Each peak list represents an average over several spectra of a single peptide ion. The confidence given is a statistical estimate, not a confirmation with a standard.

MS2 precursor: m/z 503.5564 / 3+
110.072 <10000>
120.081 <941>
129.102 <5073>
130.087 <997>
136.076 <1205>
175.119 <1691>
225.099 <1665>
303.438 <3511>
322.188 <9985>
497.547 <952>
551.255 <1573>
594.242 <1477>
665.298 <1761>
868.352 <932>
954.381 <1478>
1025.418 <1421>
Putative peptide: HSMKASSDNNDFR
Confidence in the match: 99%
Mods: none
Backbone bonds with an ion: 7 of 12
From protein: Antigen 43 (flu, P39180)
Position in protein: 849-861
Fragment matches:
175.119	y1
322.188	y2
551.255	y4
665.298	y5
954.381	y8
1025.418	y9
225.099	b2
594.242	b11++
497.547	precursor-H2O+++
110.072	imm H
120.081	imm F

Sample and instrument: Organism(s): Escherichia coli. Tandem mass spectra were obtained by HCD.